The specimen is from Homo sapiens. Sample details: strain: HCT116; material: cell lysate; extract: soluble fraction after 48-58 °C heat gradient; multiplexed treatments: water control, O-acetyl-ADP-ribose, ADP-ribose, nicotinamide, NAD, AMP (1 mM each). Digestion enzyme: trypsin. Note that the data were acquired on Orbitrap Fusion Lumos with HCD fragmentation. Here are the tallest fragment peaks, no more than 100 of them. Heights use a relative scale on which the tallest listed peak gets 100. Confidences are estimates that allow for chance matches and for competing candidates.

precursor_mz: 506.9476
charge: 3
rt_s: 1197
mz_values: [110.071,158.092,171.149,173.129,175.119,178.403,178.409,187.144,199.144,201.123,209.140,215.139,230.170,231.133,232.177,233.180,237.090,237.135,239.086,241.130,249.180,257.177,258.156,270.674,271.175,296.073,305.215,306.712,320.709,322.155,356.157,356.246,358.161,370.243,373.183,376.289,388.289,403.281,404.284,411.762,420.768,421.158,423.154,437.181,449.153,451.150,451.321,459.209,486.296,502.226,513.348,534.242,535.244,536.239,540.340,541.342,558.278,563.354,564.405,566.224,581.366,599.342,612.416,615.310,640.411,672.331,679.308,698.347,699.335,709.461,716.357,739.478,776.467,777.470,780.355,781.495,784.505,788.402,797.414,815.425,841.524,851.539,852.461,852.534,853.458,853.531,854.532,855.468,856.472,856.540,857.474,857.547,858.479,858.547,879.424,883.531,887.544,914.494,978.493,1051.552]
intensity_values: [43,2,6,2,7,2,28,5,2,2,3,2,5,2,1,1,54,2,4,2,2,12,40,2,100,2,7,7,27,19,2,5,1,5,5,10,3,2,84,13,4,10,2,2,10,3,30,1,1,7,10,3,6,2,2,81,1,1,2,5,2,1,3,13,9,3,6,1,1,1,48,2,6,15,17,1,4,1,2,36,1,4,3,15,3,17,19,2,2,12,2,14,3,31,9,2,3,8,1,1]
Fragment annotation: 175.119: y1 +R | 322.155: y2 +M[+15.9949] | 437.181: y3 +D | 566.224: y4 +E | 679.308: y5 +L | 780.355: y6 +T | 879.424: y7 +V | 978.493: y8 +V | 558.278: y9++ +H | 404.284: b1 +[+304.2071]-V | 541.342: b2 +H | 271.175: b2++ | 640.411: b3 +V | 320.709: b3++ | 739.478: b4 +V | 370.243: b4++ | 420.768: b5++ +T | 599.342: b8++ +LED | 158.092: y1-NH3 | 258.156: y2-CH4SO | 373.183: y3-CH4SO | 502.226: y4-CH4SO | 615.310: y5-CH4SO | 716.357: y6-CH4SO | 815.425: y7-CH4SO | 914.494: y8-CH4SO | 1051.552: y9-CH4SO | 411.762: b5-H2O++ | 376.289: a1 | 513.348: a2 | 612.416: a3 | 171.149: int(VV-CO) | 173.129: int(VT-CO) | 187.144: int(TL-CO) | 199.144: int(VV) | 201.123: int(VT) | 209.140: int(HV-CO) | 215.139: int(TL) | 237.135: int(HV) | 358.161: int(LED) | 459.209: int(TLED) | 110.071: imm H | 305.215: cleaved tag
ID: [+304.2071]-VHVVTLEDM[+15.9949]R, probability 99%
Molecular formula: C59[13C]7H112N16[15N]2O20S
Species: Homo sapiens
Observed mass: 1517.821 Da